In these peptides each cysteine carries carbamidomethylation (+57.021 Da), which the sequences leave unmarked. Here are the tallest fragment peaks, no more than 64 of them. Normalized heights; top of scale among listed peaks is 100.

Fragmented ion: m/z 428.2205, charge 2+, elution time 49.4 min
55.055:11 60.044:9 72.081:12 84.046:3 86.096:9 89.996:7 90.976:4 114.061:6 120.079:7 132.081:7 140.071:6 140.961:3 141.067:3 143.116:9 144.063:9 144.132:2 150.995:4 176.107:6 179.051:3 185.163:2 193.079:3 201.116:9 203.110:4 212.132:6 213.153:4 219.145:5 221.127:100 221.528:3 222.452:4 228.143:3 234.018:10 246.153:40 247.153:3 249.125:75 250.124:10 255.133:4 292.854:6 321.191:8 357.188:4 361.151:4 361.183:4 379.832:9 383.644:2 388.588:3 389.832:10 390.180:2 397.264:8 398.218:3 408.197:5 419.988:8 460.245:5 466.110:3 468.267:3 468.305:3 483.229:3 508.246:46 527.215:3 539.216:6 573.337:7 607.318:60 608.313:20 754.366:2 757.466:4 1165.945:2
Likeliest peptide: TFVFDAR, 0.85
Calculated mass: 854.4287 Da
Intensity explained: 53%
Cleavages seen: 4 of 6
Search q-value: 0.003
Species: Haloferax mediterranei
Measured neutral mass: 854.426 Da
Order taken from the database: T1-F2, A6-R7
Interpreted peaks:
221.127: a(2)
249.125: b(2)
607.318: y(5)
508.246: y(4)
246.153: y(2)
72.081: Imm-V
120.079: Imm-F
361.183: y(3)
228.143: y(2)-H2O

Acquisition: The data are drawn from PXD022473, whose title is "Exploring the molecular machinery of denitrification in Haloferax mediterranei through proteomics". The sample is from Haloferax mediterranei ATCC 33500. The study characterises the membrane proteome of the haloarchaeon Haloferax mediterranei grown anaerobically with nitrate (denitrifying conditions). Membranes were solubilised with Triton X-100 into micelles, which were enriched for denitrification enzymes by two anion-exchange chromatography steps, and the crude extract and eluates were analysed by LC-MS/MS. Membrane pellet solubilised with Triton X-100, enriched by DEAE-Sepharose then Q-Sepharose; TCA precipitation, reduction, alkylation, trypsin in-solution digestion, C18 desalting; Agilent 1290 LC with AdvanceBio peptide mapping column, 6550 QTOF, positive ESI, Auto MS/MS top 20. The sample: strain: R-4 (ATCC 33500); material: membrane fraction (detergent micelles); genotype: wild type; treatment: anaerobic with 50 mM nitrate (denitrifying); time: 6 days anaerobic incubation; medium: 20% salt water with 0.5% yeast extract; extract: Triton X-100 solubilised membrane proteins; method: reversed-phase peptide LC, positive ESI QTOF, Auto MS/MS. Proteins were subjected to digestion with trypsin. Ions fragmented via CID.